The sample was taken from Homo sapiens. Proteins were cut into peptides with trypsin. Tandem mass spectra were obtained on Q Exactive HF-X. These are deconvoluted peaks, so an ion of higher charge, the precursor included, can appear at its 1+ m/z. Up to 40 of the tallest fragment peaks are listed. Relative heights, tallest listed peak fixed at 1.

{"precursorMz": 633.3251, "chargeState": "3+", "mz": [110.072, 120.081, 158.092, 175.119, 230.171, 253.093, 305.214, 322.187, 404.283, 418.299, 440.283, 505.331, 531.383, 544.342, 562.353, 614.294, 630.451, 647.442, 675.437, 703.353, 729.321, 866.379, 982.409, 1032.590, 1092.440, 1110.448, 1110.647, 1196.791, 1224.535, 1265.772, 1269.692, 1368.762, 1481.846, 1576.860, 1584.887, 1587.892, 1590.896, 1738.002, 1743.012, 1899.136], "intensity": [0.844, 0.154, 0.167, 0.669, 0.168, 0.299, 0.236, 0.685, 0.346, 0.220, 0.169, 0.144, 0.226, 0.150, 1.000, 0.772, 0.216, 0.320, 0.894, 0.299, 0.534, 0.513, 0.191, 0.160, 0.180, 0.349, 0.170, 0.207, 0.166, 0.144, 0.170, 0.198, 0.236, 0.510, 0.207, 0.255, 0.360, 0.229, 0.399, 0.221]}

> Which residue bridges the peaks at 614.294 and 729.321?
The spacing of 115.027 matches aspartate (D), whose residue mass is 115.027.

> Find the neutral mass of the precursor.
1896.953 Da, which is the difference m/z − 1.00728 multiplied by 3.

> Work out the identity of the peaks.
175.119,y1+ +R
322.187,y2+ +F
614.294,y4+ +YE
729.321,y5+ +D
866.379,y6+ +H
1110.448,y8+ +EN[Deamidated]
404.283,b1+ +[TMTpro]-V
505.331,b2+ +T
562.353,b3+ +G
675.437,b4+ +L
1032.590,b7+ +IEN[Deamidated]
158.092,y1-NH3+
1092.440,y8-H2O+
544.342,b3-H2O+
647.442,a4+
253.093,internal N[Deamidated]H
110.072,imm. H
120.081,imm. F
305.214,cleaved tag

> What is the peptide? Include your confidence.
[TMTpro]-VTGLIEN[Deamidated]HDYEFR
Certainty: high, 98%
Other possibilities: nothing close

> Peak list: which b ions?
b1, b2, b3, b4 and b7.

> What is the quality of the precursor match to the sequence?
Expected m/z 633.3254; deviation -0.4 ppm.

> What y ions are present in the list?
y1, y2, y4, y5, y6 and y8.

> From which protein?
Titin (TTN, Q8WZ42), residues 23725 to 23737.